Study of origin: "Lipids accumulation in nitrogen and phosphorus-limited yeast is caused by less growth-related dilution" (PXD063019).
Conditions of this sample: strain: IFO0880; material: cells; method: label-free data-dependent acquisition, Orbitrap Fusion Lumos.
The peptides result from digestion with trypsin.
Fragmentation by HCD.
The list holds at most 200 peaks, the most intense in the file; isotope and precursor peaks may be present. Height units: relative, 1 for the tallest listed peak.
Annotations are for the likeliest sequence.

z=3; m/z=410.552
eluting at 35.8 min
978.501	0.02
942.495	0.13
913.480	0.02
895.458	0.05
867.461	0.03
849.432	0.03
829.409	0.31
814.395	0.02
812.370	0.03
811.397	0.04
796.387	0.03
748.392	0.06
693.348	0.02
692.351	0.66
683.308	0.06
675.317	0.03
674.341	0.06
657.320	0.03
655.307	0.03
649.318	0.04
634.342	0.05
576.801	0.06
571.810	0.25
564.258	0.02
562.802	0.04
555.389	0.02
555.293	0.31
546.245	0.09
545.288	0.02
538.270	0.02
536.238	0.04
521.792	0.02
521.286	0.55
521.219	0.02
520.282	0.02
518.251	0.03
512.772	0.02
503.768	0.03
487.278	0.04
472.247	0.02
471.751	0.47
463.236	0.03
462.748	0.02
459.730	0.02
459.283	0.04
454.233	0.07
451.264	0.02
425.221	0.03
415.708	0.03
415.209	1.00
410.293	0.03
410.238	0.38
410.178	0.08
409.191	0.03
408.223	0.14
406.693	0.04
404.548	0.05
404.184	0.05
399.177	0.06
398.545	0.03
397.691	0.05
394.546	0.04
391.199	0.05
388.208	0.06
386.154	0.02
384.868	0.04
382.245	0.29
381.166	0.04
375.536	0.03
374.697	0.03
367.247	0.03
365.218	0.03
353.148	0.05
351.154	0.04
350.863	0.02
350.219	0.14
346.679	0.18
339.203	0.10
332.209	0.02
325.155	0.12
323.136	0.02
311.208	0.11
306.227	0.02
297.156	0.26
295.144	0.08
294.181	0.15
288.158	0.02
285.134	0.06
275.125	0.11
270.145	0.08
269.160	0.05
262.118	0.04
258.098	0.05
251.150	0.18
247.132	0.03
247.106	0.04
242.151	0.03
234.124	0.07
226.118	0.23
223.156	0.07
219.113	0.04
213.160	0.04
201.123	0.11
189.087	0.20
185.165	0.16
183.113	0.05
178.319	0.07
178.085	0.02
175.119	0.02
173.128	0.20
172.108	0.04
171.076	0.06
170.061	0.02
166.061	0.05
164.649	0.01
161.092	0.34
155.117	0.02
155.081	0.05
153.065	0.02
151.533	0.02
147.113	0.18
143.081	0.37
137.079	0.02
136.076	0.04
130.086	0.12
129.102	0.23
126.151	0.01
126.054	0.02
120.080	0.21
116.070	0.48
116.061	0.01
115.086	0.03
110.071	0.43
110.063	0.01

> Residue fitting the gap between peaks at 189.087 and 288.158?
Peak-to-peak difference 99.071; matches valine (V), residue mass 99.068.

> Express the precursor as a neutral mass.
From (m/z − 1.00728) × 3 we get 1228.634 Da.

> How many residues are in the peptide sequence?
It contains 10 residues.

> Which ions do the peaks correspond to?
147.113 (y1), 294.181 (y2), 408.223 (y3), 555.293 (y4), 692.351 (y5), 346.679 (y5++), 829.409 (y6), 415.209 (y6++), 942.495 (y7), 471.751 (y7++), 521.286 (y8++), 571.810 (y9++), 189.087 (b2), 288.158 (b3), 129.102 (y1-H2O), 130.086 (y1-NH3), 391.199 (y3-NH3), 538.270 (y4-NH3), 406.693 (y6-NH3++), 463.236 (y7-NH3++), 512.772 (y8-NH3++), 562.802 (y9-H2O++), 171.076 (b2-H2O), 270.145 (b3-H2O), 459.730 (b8-H2O++), 161.092 (a2), 404.548 (prec-H2O+++), 173.128 (internal-TV-CO), 183.113 (internal-TV-H2O), 185.165 (internal-VL-CO), 201.123 (internal-TV), 213.160 (internal-VL), 223.156 (internal-LH-CO), 234.124 (internal-FN-CO), 247.132 (internal-HH-CO), 251.150 (internal-LH), 262.118 (internal-FN), 275.125 (internal-HH), 285.134 (internal-HF), 350.219 (internal-VLH), 388.208 (internal-LHH), 399.177 (internal-HFN), 451.264 (internal-TVLH), 487.278 (internal-VLHH), 536.238 (internal-HHFN), 546.245 (internal-HFNF), 110.071 (immonium H), 120.080 (immonium F), 415.708 (y6++ iso1), 521.792 (y8++ iso1)

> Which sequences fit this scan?
1. STVLHHFNFK, probability 99%